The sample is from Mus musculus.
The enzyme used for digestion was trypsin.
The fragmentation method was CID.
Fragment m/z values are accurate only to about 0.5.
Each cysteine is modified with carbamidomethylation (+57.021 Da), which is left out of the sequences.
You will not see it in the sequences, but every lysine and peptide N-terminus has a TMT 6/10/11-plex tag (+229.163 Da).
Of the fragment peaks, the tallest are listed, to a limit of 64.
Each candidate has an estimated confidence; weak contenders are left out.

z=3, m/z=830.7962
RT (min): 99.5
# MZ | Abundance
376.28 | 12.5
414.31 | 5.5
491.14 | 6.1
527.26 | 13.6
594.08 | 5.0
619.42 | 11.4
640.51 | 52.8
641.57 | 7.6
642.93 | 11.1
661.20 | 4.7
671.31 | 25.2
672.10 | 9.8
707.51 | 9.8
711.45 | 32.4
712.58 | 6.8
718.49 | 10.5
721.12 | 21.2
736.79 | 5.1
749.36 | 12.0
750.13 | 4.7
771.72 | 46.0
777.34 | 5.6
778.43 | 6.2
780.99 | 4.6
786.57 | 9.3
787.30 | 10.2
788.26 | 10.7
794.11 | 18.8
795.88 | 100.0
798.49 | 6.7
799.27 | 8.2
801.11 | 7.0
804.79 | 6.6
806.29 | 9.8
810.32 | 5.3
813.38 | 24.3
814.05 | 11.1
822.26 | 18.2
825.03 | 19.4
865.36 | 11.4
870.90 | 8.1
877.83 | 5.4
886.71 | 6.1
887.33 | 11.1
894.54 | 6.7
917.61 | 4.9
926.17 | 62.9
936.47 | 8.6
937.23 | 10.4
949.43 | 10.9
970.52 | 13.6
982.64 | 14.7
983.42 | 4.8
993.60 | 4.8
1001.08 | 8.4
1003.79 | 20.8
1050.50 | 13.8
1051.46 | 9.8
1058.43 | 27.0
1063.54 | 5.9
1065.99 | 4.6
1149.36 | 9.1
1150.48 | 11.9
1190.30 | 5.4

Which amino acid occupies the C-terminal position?
Lysine (K).

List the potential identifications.
1) LALLPPDAEGPHGQFVQDK - confident, 99%

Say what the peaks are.
  376.28 y1
  619.42 y3
  718.49 y4
  865.36 y5
  993.60 y6
  1050.50 y7
  642.93 y9^2+
  671.31 y10^2+
  771.72 y12^2+
  926.17 y15^2+
  982.64 y16^2+
  414.31 b2
  527.26 b3
  640.51 b4
  949.43 b7
  721.12 b12^2+
  749.36 b13^2+
  813.38 b14^2+
  887.33 b15^2+
  936.47 b16^2+
  1058.43 b18^2+
  825.03 p-H2O^3+
  641.57 b4 13C
  1051.46 y7 13C

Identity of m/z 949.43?
The annotation at m/z 949.43 is b7, which stands for the first 7 residues (LALLPPD), charge 1+.

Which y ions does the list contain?
y1, y3, y4, y5, y6, y7, y9, y10, y12, y15 and y16.

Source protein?
Carbonyl reductase [NADPH] 1 (Cbr1, P48758), residues 254 to 272 (not unique: other genes encoding it, 1).

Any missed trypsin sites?
Zero.